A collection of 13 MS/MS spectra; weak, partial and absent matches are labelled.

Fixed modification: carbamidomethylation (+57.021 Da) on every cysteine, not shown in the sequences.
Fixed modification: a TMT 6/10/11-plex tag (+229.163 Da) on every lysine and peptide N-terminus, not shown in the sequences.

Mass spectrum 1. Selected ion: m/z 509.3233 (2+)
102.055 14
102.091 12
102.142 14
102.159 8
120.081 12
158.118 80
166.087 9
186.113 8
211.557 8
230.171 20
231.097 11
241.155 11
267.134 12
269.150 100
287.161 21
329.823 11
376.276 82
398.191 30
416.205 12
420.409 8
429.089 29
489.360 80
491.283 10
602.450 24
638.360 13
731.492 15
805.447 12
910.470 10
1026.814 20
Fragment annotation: none
Interpretation: unidentified

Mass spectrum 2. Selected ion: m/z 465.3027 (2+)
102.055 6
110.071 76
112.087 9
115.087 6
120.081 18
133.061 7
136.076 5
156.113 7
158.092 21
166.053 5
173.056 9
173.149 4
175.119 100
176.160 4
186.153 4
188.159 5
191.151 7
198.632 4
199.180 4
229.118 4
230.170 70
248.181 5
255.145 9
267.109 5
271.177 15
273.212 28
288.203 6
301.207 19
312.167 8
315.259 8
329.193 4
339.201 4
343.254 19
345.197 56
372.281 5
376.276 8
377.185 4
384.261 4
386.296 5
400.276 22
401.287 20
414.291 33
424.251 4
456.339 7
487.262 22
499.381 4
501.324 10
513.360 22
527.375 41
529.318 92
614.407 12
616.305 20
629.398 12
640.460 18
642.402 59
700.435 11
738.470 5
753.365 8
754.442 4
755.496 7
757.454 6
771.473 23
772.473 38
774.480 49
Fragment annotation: none
Interpretation: no peptide assigned

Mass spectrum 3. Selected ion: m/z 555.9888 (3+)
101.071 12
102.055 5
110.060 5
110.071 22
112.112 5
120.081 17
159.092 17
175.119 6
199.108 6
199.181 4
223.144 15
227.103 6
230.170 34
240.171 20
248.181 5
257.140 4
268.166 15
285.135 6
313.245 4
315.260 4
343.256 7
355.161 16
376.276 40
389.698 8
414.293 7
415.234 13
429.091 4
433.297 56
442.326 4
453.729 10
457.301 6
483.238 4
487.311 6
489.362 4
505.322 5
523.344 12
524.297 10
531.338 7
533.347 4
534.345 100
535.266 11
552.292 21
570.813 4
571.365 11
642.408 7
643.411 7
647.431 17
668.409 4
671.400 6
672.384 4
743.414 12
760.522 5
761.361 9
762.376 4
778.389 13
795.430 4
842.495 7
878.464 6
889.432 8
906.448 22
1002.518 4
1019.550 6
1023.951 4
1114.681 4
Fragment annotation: none
Interpretation: no reliable match

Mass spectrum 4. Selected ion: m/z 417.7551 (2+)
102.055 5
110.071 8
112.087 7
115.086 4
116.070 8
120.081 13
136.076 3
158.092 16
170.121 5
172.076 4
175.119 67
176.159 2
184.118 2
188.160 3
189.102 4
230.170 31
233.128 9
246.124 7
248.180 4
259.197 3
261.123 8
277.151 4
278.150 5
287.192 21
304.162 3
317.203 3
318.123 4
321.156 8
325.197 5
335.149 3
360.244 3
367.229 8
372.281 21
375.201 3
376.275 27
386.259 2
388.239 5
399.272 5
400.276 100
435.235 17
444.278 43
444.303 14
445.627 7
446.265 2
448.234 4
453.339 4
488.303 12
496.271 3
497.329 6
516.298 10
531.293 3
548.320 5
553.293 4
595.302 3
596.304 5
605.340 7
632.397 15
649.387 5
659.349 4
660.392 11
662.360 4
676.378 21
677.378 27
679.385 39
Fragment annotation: none
Interpretation: unidentified

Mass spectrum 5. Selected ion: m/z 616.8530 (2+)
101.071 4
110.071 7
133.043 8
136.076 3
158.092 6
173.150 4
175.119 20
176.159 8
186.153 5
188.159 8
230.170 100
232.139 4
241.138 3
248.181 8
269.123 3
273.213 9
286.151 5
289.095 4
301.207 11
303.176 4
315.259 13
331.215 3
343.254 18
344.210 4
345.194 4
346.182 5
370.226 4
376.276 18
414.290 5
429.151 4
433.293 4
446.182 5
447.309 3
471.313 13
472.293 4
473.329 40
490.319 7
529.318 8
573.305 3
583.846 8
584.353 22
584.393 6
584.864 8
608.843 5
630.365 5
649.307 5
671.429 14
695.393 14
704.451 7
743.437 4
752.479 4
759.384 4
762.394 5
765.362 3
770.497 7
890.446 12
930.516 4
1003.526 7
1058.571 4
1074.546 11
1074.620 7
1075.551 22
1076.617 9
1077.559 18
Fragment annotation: none
Interpretation: unknown

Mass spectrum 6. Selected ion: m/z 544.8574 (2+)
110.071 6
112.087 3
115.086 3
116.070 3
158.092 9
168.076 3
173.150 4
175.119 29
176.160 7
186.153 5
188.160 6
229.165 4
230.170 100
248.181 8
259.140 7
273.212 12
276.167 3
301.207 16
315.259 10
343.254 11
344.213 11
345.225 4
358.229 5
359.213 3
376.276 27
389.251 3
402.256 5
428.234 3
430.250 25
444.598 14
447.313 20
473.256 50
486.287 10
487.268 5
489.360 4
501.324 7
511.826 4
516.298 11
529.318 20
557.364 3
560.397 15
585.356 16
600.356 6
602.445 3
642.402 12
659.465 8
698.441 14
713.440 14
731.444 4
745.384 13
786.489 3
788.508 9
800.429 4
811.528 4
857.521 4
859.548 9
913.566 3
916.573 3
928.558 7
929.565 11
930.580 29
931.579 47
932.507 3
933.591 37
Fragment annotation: none
Interpretation: no reliable match

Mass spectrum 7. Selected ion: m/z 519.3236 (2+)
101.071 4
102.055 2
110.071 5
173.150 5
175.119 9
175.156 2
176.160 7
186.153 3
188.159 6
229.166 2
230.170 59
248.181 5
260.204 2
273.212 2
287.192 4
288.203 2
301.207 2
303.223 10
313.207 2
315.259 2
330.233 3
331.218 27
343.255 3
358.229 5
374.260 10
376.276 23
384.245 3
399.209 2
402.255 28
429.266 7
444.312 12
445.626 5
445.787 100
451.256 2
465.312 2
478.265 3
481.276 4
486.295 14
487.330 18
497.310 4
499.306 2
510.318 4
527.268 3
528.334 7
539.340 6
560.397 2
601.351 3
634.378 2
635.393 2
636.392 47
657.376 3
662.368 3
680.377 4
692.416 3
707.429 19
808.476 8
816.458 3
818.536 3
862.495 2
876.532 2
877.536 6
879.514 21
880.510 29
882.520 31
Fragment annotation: none
Interpretation: no reliable match

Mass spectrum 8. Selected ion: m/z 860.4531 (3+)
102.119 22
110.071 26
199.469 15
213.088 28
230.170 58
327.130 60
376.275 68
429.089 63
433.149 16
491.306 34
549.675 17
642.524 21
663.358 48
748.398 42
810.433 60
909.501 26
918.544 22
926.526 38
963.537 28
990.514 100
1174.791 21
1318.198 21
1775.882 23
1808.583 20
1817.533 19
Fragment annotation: none
Interpretation: unidentified

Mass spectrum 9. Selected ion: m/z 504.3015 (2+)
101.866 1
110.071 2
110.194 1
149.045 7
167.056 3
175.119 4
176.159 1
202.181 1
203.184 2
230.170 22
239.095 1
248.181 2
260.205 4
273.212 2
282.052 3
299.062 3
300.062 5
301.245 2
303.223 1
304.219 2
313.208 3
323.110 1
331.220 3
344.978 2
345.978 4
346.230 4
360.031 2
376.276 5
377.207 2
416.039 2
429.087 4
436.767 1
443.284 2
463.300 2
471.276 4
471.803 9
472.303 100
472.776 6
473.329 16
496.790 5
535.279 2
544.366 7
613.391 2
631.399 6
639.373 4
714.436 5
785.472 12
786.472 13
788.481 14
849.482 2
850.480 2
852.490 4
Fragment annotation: none
Interpretation: unknown

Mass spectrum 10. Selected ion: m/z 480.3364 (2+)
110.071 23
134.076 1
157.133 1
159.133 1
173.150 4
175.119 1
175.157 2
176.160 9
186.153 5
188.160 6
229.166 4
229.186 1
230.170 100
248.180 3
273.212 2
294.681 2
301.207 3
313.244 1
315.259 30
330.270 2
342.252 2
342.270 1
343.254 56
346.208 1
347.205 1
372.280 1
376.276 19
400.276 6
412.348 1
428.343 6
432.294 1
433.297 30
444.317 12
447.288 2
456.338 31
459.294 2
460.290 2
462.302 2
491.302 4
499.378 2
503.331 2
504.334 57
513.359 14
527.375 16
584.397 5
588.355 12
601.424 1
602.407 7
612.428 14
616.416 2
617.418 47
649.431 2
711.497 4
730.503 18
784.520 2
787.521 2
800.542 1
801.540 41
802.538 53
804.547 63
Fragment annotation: none
Interpretation: unknown

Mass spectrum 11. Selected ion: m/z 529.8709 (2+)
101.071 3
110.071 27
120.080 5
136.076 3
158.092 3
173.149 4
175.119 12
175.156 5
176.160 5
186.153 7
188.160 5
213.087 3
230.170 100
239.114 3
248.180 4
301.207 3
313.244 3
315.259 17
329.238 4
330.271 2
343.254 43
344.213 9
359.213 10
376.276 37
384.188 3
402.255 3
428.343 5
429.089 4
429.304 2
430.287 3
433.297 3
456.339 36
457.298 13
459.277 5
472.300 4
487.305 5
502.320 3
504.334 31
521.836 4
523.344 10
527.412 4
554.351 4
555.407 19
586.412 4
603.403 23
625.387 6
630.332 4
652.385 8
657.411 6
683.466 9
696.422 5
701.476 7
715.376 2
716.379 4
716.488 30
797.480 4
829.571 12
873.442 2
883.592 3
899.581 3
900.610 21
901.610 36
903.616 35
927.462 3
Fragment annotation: none
Interpretation: unknown

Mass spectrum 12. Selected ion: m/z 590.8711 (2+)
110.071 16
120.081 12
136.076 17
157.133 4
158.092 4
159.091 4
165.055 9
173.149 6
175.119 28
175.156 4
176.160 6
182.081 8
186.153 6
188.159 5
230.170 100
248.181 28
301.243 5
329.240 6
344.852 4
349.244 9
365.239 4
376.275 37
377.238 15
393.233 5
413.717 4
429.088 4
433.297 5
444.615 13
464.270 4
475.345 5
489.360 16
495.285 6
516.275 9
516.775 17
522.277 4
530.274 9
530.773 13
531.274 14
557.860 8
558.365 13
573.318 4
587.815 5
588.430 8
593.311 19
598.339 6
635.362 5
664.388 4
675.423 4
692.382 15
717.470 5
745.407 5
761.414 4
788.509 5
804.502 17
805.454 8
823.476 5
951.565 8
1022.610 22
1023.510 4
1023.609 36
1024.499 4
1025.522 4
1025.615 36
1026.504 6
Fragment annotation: none
Interpretation: unknown

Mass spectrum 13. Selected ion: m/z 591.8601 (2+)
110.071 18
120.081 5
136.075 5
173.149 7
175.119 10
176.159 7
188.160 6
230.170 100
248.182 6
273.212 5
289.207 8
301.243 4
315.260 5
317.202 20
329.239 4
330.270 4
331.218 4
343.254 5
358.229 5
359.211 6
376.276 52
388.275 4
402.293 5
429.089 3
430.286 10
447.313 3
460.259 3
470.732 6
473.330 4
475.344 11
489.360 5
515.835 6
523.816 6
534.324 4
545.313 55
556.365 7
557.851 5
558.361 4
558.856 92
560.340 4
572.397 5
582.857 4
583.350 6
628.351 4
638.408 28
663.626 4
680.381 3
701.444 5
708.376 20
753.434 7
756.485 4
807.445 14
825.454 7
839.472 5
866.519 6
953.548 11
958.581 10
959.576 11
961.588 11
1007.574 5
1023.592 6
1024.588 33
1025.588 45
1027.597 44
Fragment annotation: none
Interpretation: no confident match

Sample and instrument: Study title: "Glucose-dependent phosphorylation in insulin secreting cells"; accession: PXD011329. The biological material was derived from Rattus norvegicus. The digestion used trypsin. The mass spectrometer used for acquisition was LTQ Orbitrap Elite.